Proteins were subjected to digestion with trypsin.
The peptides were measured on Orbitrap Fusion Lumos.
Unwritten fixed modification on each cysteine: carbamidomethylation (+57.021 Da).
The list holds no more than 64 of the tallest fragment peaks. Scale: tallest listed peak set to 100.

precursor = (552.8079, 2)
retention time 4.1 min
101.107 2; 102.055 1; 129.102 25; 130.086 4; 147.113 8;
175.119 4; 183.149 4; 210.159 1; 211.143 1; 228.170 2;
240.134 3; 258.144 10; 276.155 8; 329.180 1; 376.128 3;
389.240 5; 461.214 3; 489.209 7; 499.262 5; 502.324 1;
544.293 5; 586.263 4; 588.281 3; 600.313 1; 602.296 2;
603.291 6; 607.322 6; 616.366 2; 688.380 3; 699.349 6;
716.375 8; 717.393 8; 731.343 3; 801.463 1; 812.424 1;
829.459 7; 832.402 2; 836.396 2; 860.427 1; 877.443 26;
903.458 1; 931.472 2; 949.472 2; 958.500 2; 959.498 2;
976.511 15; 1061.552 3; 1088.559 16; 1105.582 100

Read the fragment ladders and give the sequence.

The neutral mass of the precursor (m/z 552.8079, 2+) is 1103.601 Da.

Stepping through the y ions from the C-terminus, beginning from water plus a proton (19.018):
y1 147.113: +128.095 = K
y2 276.155: +129.042 = E
y3 389.240: +113.085 = L/I
y4 502.324: +113.084 = L/I
y5 616.366: +114.042 = N
y7 877.443: +261.077 = tentatively C(+57.02) + T, or M(+15.99) + N, order unknown
y8 976.511: +99.068 = V
Intact peptide (MH+) less the final y ion: 128.10 = K

With a proton (1.007) as the starting point, the b ladder from the N-terminus reads:
b2 228.170: +227.163 = tentatively K + V, order unknown
b? 603.291: +375.121 = unidentified residues
b? 716.375: +113.084 = L/I
b? 829.459: +113.084 = L/I
b? 958.500: +129.041 = E
MH+ minus water minus the last b ion: 128.10 = K

Reading, N- to C-terminus: KV{261.077}NLLEK (unresolved stretches are given as masses). I and L are not distinguished.

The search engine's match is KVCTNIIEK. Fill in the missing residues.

- C[+57.0215]T: calculated 261.078, observed 261.077
Its calculated mass is 1103.601 Da, and the precursor gives 1103.601.

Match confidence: high
Assignments: 147.113 = y1+, 276.155 = y2+, 389.240 = y3+, 502.324 = y4+, 616.366 = y5+, 877.443 = y7+, 976.511 = y8+, 228.170 = b2+, 603.291 = b5+, 716.375 = b6+, 829.459 = b7+, 958.500 = b8+, 129.102 = y1-H2O+, 130.086 = y1-NH3+, 258.144 = y2-H2O+, 210.159 = b2-H2O+, 211.143 = b2-NH3+, 586.263 = b5-NH3+, 699.349 = b6-NH3+, 812.424 = b7-NH3+, 101.107 = a1+, 688.380 = a6+, 801.463 = a7+, 544.293 = parent-NH3++, 329.180 = int. TNI, 376.128 = int. CTN, 489.209 = int. CTNI, 102.055 = imm E, 959.498 = b8+ iso1